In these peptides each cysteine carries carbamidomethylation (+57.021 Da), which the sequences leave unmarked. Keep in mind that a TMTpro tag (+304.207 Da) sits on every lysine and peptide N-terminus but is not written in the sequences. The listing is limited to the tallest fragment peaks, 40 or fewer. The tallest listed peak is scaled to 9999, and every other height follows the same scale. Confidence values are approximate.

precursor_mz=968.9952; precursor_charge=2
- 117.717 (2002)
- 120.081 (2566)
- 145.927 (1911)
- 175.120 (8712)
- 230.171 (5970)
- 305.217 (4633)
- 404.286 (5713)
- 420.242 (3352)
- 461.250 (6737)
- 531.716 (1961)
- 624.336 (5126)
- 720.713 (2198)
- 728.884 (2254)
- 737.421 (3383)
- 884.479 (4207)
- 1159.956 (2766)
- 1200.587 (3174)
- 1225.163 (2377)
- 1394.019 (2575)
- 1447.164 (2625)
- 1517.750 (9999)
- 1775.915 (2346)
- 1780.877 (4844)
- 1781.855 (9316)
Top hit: DGFIFVNYSEGQTR
Confidence: high, 90%
PTMs: only the fixed ones
Molecular formula: C81[13C]7H130N20[15N]2O27
Precursor mass error: +5.5 ppm
Backbone bonds with an ion: 6 of 13
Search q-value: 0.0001
Order not fixed by the main ion series: G2-F3, V6-E10, G11-T13
Fragment ions:
- 117.717 (2002) "?"
- 120.081 (2566) "imm F"
- 145.927 (1911) "?"
- 175.120 (8712) "y1"
- 230.171 (5970) "?"
- 305.217 (4633) "tag ion"
- 404.286 (5713) "?"
- 420.242 (3352) "b1"
- 461.250 (6737) "y4"
- 531.716 (1961) "?"
- 624.336 (5126) "b3"
- 720.713 (2198) "?"
- 728.884 (2254) "?"
- 737.421 (3383) "b4"
- 884.479 (4207) "b5"
- 1159.956 (2766) "?"
- 1200.587 (3174) "y10"
- 1225.163 (2377) "?"
- 1394.019 (2575) "?"
- 1447.164 (2625) "?"
- 1517.750 (9999) "y13"
- 1775.915 (2346) "?"
- 1780.877 (4844) "?"
- 1781.855 (9316) "?"

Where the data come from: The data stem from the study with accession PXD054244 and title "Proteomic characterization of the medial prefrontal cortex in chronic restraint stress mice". Taxonomy: Mus musculus. Sample details: material: medial prefrontal cortex. Proteolytic enzyme: trypsin. These spectra were measured on Orbitrap Fusion Lumos.